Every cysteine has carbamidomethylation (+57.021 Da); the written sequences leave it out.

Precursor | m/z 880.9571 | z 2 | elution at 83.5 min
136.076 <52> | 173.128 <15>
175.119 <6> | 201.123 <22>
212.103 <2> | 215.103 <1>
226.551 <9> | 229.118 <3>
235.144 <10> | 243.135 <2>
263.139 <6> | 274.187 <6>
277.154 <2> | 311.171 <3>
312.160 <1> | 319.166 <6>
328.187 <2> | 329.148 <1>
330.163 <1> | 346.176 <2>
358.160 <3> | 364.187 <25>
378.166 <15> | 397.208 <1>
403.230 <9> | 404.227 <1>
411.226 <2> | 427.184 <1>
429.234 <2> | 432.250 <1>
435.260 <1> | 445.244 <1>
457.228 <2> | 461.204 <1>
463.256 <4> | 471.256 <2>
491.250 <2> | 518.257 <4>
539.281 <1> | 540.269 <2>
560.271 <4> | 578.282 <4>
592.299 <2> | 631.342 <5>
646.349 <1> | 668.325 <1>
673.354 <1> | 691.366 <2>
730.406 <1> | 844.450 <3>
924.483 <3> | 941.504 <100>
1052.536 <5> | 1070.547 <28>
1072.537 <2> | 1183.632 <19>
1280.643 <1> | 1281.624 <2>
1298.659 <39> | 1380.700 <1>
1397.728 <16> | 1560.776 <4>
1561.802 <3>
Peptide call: SLYVDLEPNVIDEVR, probability 0.99
PTMs: none
Formula: C78H125N19O27
Monoisotopic mass: 1759.8992 Da
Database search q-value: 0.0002
Precursor neutral mass: 1759.900 Da
Annotated peaks:
m/z 136.076: imm Y
m/z 173.128: a2
m/z 175.119: y1
m/z 201.123: b2
m/z 212.103: internal PN
m/z 215.103: internal VD
m/z 229.118: internal DL
m/z 235.144: internal YV-CO
m/z 243.135: internal LE
m/z 263.139: internal YV
m/z 274.187: y2
m/z 277.154: internal LY
m/z 311.171: internal PNV
m/z 328.187: internal VDL
m/z 346.176: b3-H2O
m/z 358.160: internal DLE
m/z 364.187: b3
m/z 378.166: internal YVD
m/z 403.230: y3
m/z 435.260: a4
m/z 445.244: b4-H2O
m/z 457.228: internal VDLE
m/z 463.256: b4
m/z 471.256: y8++
m/z 491.250: internal LYVD
m/z 518.257: y4
m/z 539.281: internal PNVID
m/z 560.271: b5-H2O
m/z 578.282: b5
m/z 631.342: y5
m/z 668.325: internal PNVIDE
m/z 673.354: b6-H2O
m/z 691.366: b6
m/z 730.406: y6
m/z 844.450: y7
m/z 924.483: y8-NH3
m/z 941.504: y8
m/z 1052.536: y9-H2O
m/z 1070.547: y9
m/z 1183.632: y10
m/z 1280.643: y11-H2O
m/z 1281.624: y11-NH3
m/z 1298.659: y11
m/z 1380.700: y12-NH3
m/z 1397.728: y12
m/z 1560.776: y13

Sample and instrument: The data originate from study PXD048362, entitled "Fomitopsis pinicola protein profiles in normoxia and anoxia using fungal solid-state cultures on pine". Biological source: Fomitopsis pinicola. The proteins were cleaved with trypsin. The spectra were recorded on Orbitrap Exploris 480.